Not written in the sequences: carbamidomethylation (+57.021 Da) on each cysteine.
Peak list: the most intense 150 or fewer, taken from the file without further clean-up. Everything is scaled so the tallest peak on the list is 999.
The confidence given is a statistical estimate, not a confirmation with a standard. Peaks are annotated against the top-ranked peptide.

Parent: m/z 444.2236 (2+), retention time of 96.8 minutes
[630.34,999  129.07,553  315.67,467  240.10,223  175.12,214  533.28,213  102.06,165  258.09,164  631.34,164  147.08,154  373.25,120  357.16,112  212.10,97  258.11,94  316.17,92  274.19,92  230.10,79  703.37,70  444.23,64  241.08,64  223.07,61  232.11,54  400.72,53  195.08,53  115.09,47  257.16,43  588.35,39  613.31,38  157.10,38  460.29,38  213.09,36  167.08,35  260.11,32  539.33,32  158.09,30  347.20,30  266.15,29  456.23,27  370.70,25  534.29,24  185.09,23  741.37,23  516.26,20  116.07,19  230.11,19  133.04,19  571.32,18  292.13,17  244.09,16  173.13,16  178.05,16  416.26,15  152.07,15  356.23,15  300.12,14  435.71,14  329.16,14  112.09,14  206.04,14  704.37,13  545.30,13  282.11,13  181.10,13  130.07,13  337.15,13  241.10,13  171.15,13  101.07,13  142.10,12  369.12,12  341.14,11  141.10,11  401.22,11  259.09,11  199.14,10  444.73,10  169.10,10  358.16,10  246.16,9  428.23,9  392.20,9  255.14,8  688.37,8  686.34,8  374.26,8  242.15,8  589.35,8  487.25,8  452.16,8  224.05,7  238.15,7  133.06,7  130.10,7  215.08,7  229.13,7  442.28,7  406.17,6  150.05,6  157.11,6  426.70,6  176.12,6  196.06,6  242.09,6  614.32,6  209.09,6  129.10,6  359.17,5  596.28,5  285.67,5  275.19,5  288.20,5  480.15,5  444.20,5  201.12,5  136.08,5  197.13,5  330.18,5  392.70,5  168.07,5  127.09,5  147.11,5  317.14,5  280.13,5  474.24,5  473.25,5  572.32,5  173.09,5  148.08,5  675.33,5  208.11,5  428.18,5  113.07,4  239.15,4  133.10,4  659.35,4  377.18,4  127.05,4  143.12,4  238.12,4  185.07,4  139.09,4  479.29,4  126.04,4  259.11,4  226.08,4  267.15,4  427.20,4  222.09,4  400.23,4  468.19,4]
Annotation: 175.12 [y1]; 274.19 [y2]; 373.25 [y3]; 533.28 [y4]; 267.15 [y4 2+]; 630.34 [y5]; 315.67 [y5 2+]; 258.11 [b2]; 157.11 [y1-H2O]; 158.09 [y1-NH3]; 257.16 [y2-NH3]; 356.23 [y3-NH3]; 516.26 [y4-NH3]; 613.31 [y5-NH3]; 741.37 [y6-NH3]; 240.10 [b2-H2O]; 241.08 [b2-NH3]; 337.15 [b3-H2O]; 102.06 [a1]; 230.11 [a2]; 435.71 [prec-NH3 2+]; 171.15 [VV-CO internal]; 199.14 [VV internal]; 230.10 [PC-CO internal]; 232.11 [CV-CO internal]; 258.09 [PC internal]; 260.11 [CV internal]; 357.16 [PCV internal]; 359.17 [CVV internal]; 456.23 [PCVV internal]; 101.07 [imm. Q]; 112.09 [imm. R-NH3]; 133.04 [imm. C(cam)]; 176.12 [y1 iso1]; 241.10 [b2-H2O iso1]; 242.09 [b2-NH3 iso1]; 259.09 [PC internal iso1]; 259.11 [b2 iso1]; 275.19 [y2 iso1]; 316.17 [y5 2+ iso1]; 358.16 [PCV internal iso1]; 374.26 [y3 iso1]; 534.29 [y4 iso1]; 614.32 [y5-NH3 iso1]; 631.34 [y5 iso1]
First choice: EQPCVVR (confidence 99%)
PTMs: only the fixed ones; Error: -0.5 ppm; Share of listed intensity explained: 64%; Cleavages seen: 5 of 6; Observed mass: 886.433 Da; Residues whose order the peaks leave open: E1-Q2

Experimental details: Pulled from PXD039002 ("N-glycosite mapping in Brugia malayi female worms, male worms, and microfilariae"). Source organism: Brugia malayi. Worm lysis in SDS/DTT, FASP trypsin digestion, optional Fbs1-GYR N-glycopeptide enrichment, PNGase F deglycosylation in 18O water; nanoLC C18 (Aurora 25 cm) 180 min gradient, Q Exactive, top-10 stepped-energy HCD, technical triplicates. Sample details: material: whole worms; time: adult male; treatment: PNGase F deglycosylation in 18O water; extract: total tryptic peptides (no enrichment). Protein digestion was performed with trypsin. The mass spectrometer was Q Exactive.